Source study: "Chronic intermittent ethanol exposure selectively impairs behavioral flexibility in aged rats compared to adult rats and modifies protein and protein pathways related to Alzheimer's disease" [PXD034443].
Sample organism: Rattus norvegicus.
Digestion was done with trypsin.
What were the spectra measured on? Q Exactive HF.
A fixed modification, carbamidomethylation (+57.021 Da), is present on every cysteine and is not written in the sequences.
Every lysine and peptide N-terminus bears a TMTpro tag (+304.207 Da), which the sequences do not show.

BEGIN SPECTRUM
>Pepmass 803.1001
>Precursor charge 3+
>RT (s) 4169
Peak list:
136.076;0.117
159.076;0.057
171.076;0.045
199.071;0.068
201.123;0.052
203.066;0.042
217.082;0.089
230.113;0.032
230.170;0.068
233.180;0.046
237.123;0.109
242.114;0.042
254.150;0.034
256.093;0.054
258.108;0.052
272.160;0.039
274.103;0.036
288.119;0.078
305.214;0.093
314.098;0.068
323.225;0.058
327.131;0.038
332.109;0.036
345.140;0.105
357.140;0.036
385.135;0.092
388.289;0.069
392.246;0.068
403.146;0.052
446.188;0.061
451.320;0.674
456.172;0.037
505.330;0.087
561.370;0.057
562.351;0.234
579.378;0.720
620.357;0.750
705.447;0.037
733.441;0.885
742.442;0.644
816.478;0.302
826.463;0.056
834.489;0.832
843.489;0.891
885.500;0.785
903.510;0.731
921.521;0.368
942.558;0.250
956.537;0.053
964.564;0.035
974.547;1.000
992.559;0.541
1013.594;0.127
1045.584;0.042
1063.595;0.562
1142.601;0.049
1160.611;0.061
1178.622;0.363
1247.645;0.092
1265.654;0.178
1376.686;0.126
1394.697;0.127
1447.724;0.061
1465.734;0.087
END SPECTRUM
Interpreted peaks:
  451.32 y1
  579.38 y2
  742.44 y3
  843.49 y4
  942.56 y5
  1013.59 y6
  392.25 b1
  505.33 b2
  620.36 b3
  733.44 b4
  834.49 b5
  921.52 b6
  992.56 b7
  1063.60 b8
  1178.62 b9
  1265.65 b10
  1394.70 b11
  1465.73 b12
  561.37 y2-H2O
  562.35 y2-NH3
  826.46 y4-NH3
  816.48 b5-H2O
  903.51 b6-H2O
  974.55 b7-H2O
  1045.58 b8-H2O
  1160.61 b9-H2O
  1247.65 b10-H2O
  1376.69 b11-H2O
  1447.72 b12-H2O
  705.45 a4
  964.56 a7
  159.08 internal-SA
  199.07 internal-SE-H2O
  201.12 internal-VT
  203.07 internal-DS
  217.08 internal-SE
  230.11 internal-SAA
  254.15 internal-AVT-H2O
  256.09 internal-ADS-H2O
  258.11 internal-AAD
  272.16 internal-AVT
  274.10 internal-ADS
  288.12 internal-SEA
  314.10 internal-DSE-H2O
  332.11 internal-DSE
  345.14 internal-SAAD
  403.15 internal-ADSE
  136.08 immonium Y
  305.21 intact tag
Leading candidate: SIDITSAADSEAVTYQK
Match probability: 99%
Modifications: only the fixed ones | Calculated mass: 2406.2775 Da | Precursor error: +0.4 ppm | Explained intensity: 88% | Protein's organism: Rattus norvegicus | Peptide ends: one end was not made by the enzyme | Residues the ladder does not order: none